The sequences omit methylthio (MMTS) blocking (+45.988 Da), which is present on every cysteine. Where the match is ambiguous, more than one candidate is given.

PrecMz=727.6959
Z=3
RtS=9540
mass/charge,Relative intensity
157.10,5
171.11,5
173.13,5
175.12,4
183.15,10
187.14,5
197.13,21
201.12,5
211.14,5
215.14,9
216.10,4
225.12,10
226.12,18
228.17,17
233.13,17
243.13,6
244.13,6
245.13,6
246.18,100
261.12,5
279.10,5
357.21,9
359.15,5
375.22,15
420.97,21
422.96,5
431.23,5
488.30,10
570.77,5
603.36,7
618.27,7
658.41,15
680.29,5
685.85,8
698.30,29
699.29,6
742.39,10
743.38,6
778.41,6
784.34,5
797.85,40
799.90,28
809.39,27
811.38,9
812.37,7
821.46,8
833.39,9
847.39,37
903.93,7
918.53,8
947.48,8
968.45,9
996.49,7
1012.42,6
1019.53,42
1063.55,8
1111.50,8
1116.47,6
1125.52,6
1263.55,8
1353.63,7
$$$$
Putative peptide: (pyro)-QLDDKDICRFPYAVLEVK
Confidence: very high, 99%
Molecular formula: C98H153N23O29S2
Theoretical neutral mass: 2180.0646 Da
Precursor error: +0.6 ppm
Matched intensity: 64%
Bonds covered: 12 of 17
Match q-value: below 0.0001
From protein: Vacuolar transporter chaperone complex subunit 4 (VTC4, P47075)
Taxon: Saccharomyces cerevisiae
Order not fixed by the main ion series: Q1-L2, D3-K5, C8-R9, V17-K18
Peak identities: 246.18 = y_2; 375.22 = y_3; 488.30 = y_4; 658.41 = y_6; 821.46 = y_7; 918.53 = y_8; 685.85 = y_11^2; 742.39 = y_12^2; 799.90 = y_13^2; 225.12 = b_2; 698.30 = b_6; 811.38 = b_7; 1116.47 = b_9; 1263.55 = b_10; 797.85 = b_13^2; 847.39 = b_14^2; 903.93 = b_15^2; 968.45 = b_16^2; 228.17 = y_2-H2O; 357.21 = y_3-H2O; 680.29 = b_6-H2O; 197.13 = a_2; 171.11 = int AV; 215.14 = int LE-CO; 233.13 = int PY-CO; 243.13 = int LE; 244.13 = int DK; 245.13 = int FP; 261.12 = int PY; 359.15 = int DDK; 431.23 = int PYAV

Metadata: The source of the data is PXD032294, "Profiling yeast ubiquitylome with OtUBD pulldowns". Sample: Saccharomyces cerevisiae. The proteins underwent trypsin digestion. Mass spectrometer used: Q Exactive.